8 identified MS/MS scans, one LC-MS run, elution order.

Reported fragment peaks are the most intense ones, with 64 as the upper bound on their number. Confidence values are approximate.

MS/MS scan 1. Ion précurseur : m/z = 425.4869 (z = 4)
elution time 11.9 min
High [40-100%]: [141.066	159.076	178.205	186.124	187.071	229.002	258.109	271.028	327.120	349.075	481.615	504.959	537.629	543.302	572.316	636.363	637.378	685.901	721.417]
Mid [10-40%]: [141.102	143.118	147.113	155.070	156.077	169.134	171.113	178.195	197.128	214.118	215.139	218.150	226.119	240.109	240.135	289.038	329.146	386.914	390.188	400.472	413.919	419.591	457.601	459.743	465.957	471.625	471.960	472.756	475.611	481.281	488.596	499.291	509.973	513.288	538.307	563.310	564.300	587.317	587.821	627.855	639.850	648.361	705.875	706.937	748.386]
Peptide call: ADAAVKNARDNLNKAK 99%
Modifications: none; Calculated monoisotopic mass: 1697.9173 Da; Share of listed intensity explained: 39%; Protein's organism: Physcomitrium patens
Labelled peaks: 147.113 (y1), 159.076 (a2), 187.071 (b2), 218.150 (y2), 258.109 (b3), 329.146 (b4), 457.601 (y12³⁺), 481.281 (y13³⁺), 481.615 (y13³⁺ M+1), 504.959 (y14³⁺), 543.302 (y15³⁺), 563.310 (y10-H2O²⁺), 572.316 (y10²⁺), 627.855 (y11-NH3²⁺), 636.363 (y11²⁺), 685.901 (y12²⁺), 721.417 (y13²⁺)

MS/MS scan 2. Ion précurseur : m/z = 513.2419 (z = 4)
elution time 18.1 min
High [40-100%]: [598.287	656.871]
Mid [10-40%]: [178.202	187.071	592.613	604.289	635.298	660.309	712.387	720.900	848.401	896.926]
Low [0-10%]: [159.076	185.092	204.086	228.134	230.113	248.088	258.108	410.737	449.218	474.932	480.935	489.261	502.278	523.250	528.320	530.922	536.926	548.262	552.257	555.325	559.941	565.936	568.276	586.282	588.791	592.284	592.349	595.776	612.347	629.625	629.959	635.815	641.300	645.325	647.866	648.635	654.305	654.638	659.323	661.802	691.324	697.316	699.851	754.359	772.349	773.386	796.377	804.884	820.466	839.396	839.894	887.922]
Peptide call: AGEPSTGKDERNLGDKFND 99%
Modifications: none; Calculated monoisotopic mass: 2048.9399 Da; Share of listed intensity explained: 52%; Protein's organism: Physcomitrium patens
Labelled peaks: 159.076 (int(TG)), 185.092 (int(PS)), 187.071 (int(GE)), 228.134 (int(NL)), 230.113 (a3), 248.088 (y2), 258.108 (b3), 523.250 (y4), 536.926 (y14³⁺), 565.936 (y15³⁺), 586.282 (int(PSTGKD)), 595.776 (y10-NH3²⁺), 598.287 (y16³⁺), 604.289 (y10²⁺), 641.300 (y17³⁺), 660.309 (y18³⁺), 661.802 (y11²⁺), 754.359 (y13²⁺), 796.377 (y14-NH3²⁺), 804.884 (y14²⁺), 839.396 (y15-H2O²⁺), 839.894 (y15-NH3²⁺), 848.401 (y15²⁺), 887.922 (y16-H2O²⁺), 896.926 (y16²⁺)

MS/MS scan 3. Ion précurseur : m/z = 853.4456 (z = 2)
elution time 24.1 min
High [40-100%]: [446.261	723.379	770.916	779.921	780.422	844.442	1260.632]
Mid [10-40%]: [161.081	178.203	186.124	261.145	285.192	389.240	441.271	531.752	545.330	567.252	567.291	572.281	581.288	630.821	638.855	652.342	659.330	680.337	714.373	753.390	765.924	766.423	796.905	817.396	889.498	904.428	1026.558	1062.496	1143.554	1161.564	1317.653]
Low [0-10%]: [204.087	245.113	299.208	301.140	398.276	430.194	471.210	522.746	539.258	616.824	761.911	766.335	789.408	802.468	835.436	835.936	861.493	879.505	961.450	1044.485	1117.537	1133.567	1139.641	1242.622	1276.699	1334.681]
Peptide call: LSGGDHIHSGTVVGKLE 99%
Modifications: none; Calculated monoisotopic mass: 1704.8795 Da; Share of listed intensity explained: 87%; Protein's organism: Physcomitrium patens
Labelled peaks: 186.124 (int(GK)), 261.145 (y2), 285.192 (int(VGK)), 299.208 (int(GKL)), 389.240 (y3), 398.276 (int(VGKL)), 430.194 (b5), 446.261 (y4), 522.746 (b11-H2O²⁺), 531.752 (b11²⁺), 539.258 (a6), 545.330 (y5), 567.252 (b6), 572.281 (b12-H2O²⁺), 581.288 (b12²⁺), 630.821 (b13²⁺), 638.855 (y12²⁺), 652.342 (a7), 659.330 (b14²⁺), 680.337 (b7), 714.373 (b15-H2O²⁺), 723.379 (b15²⁺), 753.390 (y15²⁺), 770.916 (b16-H2O²⁺), 779.921 (b16²⁺), 780.422 (b16²⁺ M+1), 796.905 (y16²⁺), 802.468 (y8), 817.396 (b8), 844.442 (precursor-H2O²⁺), 889.498 (y9), 904.428 (b9), 961.450 (b10), 1026.558 (y10), 1044.485 (b11-H2O), 1062.496 (b11), 1133.567 (a12), 1139.641 (y11), 1143.554 (b12-H2O), 1161.564 (b12), 1242.622 (b13-H2O), 1260.632 (b13), 1276.699 (y12), 1317.653 (b14)

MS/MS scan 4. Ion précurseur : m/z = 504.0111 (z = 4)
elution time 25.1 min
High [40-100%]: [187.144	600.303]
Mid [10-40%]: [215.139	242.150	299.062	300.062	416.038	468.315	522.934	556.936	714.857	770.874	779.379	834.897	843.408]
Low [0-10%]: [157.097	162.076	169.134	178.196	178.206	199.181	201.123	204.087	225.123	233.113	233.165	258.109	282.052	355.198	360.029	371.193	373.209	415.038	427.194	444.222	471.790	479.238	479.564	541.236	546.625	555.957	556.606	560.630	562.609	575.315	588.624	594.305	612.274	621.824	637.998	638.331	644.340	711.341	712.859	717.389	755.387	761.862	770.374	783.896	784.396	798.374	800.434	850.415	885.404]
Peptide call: TLLQEGEKTKSSVANHGVD 99%
Modifications: none; Calculated monoisotopic mass: 2012.0174 Da; Share of listed intensity explained: 59%; Protein's organism: Physcomitrium patens
Labelled peaks: 157.097 (int(GV)), 187.144 (a2), 215.139 (b2), 233.113 (y2), 242.150 (int(LQ)), 258.109 (int(QE)), 371.193 (int(LQE)), 427.194 (y4), 541.236 (y5), 562.609 (y16³⁺), 600.303 (y17³⁺), 612.274 (y6), 621.824 (y12²⁺), 637.998 (y18³⁺), 638.331 (y18³⁺ M+1), 711.341 (y7), 714.857 (y14²⁺), 770.374 (y15-H2O²⁺), 770.874 (y15-H2O²⁺ M+1), 779.379 (y15²⁺), 798.374 (y8), 834.897 (y16-NH3²⁺), 843.408 (y16²⁺), 885.404 (y9)

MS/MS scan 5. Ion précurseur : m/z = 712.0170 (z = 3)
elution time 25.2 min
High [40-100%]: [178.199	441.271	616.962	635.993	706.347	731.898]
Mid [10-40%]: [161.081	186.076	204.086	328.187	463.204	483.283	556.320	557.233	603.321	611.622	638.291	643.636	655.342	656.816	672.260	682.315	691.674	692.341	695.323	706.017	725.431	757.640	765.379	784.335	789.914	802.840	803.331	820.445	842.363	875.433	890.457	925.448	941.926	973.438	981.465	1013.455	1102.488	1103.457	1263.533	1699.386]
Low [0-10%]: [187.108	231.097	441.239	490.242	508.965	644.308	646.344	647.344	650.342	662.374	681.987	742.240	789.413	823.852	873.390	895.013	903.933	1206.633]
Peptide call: (ac)-ADRGDDVAVGASRHERNPLG 90%
Modifications: acetylation on the N-terminus; Calculated monoisotopic mass: 2133.0311 Da; Share of listed intensity explained: 28%; Protein's organism: Physcomitrium patens
Labelled peaks: 556.320 (y5), 557.233 (b5), 635.993 (y18³⁺), 656.816 (b13²⁺), 672.260 (b6), 706.017 (precursor-H2O³⁺), 706.347 (precursor-NH3³⁺), 731.898 (y14²⁺), 789.413 (y15²⁺), 842.363 (b8), 875.433 (y17²⁺)

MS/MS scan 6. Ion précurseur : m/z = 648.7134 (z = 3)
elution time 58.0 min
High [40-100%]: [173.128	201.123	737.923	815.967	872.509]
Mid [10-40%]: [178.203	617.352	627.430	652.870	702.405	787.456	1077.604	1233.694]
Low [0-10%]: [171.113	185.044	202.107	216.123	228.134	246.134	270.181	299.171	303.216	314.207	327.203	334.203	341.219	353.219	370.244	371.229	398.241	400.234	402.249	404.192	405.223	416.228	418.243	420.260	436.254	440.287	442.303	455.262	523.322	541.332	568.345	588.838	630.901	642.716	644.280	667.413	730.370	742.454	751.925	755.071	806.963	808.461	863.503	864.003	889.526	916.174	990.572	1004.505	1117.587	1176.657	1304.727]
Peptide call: TVIGVAVAGVSTFDPVKRK 99%
Modifications: none; Calculated monoisotopic mass: 1943.1204 Da; Share of listed intensity explained: 83%
Labelled peaks: 171.113 (int(IG)), 173.128 (a2), 201.123 (b2), 228.134 (int(GVA)), 270.181 (int(VIG)), 299.171 (int(AVAG)), 303.216 (y2), 314.207 (b3), 327.203 (int(GVAV)), 341.219 (int(IGVA)), 353.219 (b4-H2O), 371.229 (b4), 523.322 (b6-H2O), 541.332 (b6), 588.838 (y10²⁺), 617.352 (y11²⁺), 627.430 (y5), 642.716 (precursor-H2O³⁺), 652.870 (y12²⁺), 702.405 (y13²⁺), 737.923 (y14²⁺), 742.454 (y6), 787.456 (y15²⁺), 806.963 (y16-H2O²⁺), 815.967 (y16²⁺), 863.503 (y17-H2O²⁺), 864.003 (y17-NH3²⁺), 872.509 (y17²⁺), 889.526 (y7), 990.572 (y8), 1077.604 (y9), 1233.694 (y11), 1304.727 (y12)

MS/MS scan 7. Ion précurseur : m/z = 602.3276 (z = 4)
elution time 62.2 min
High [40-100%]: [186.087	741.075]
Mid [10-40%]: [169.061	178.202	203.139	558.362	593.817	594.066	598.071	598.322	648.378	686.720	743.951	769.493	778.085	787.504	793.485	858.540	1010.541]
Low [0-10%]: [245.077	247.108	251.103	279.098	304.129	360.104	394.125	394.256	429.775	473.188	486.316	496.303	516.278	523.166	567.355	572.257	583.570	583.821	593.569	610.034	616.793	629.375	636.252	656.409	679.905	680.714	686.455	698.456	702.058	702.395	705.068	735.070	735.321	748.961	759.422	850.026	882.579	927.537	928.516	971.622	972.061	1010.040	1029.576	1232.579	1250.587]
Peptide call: GQYDDELVKTANTIATKGKGILA 99%
Modifications: none; Calculated monoisotopic mass: 2405.2802 Da; Share of listed intensity explained: 70%; Protein's organism: Physcomitrium patens
Labelled peaks: 169.061 (b2-NH3), 186.087 (b2), 203.139 (y2), 245.077 (int(DE)), 251.103 (int(YD-CO)), 279.098 (int(YD)), 360.104 (int(DDE)), 394.125 (int(YDD)), 394.256 (y8²⁺), 429.775 (y9²⁺), 473.188 (int(DDEL)), 486.316 (y10²⁺), 496.303 (y15³⁺), 523.166 (int(YDDE)), 558.362 (y6), 598.071 (precursor-NH3⁴⁺), 598.322 (precursor-NH3⁴⁺ M+1), 610.034 (y18³⁺), 629.375 (y13²⁺), 648.378 (y19³⁺), 679.905 (y14²⁺), 686.455 (y7), 686.720 (y20³⁺), 741.075 (y21³⁺), 743.951 (y15²⁺), 769.493 (y8-H2O), 787.504 (y8), 793.485 (y16²⁺), 850.026 (y17²⁺), 858.540 (y9), 971.622 (y10), 972.061 (y19²⁺), 1029.576 (y20²⁺)

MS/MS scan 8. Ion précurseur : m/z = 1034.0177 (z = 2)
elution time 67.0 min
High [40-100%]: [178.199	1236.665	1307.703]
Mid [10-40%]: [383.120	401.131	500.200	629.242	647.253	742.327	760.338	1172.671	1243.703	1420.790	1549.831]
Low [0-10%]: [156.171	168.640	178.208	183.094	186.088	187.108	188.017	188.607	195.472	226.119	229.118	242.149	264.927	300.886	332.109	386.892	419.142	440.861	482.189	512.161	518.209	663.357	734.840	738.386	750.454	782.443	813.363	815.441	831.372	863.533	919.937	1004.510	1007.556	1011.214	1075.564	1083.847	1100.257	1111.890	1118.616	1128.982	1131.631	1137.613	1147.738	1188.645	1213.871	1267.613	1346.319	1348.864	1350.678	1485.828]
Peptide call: DDTSVEIAPM(ox)EIRTFLIT 90%
Modifications: oxidation on M10; Calculated monoisotopic mass: 2066.0242 Da; Share of listed intensity explained: 59%; Protein's organism: Physcomitrium patens
Labelled peaks: 187.108 (int(SV)), 229.118 (int(VE)), 332.109 (b3), 401.131 (b4-H2O), 419.142 (b4), 500.200 (b5-H2O), 518.209 (b5), 629.242 (b6-H2O), 647.253 (b6), 742.327 (b7-H2O), 750.454 (y6), 760.338 (b7), 813.363 (b8-H2O), 831.372 (b8), 863.533 (y7), 1172.671 (y10-CH4SO), 1236.665 (y10), 1243.703 (y11-CH4SO), 1307.703 (y11), 1420.790 (y12), 1485.828 (y13-CH4SO), 1549.831 (y13)

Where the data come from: Sample organism: Physcomitrium patens. Experimental condition: material: gametophore; extract: endogenous peptides. No enzymatic digestion preceded the measurement of these peptides. Fragment spectra were generated by HCD and measured on Q Exactive HF.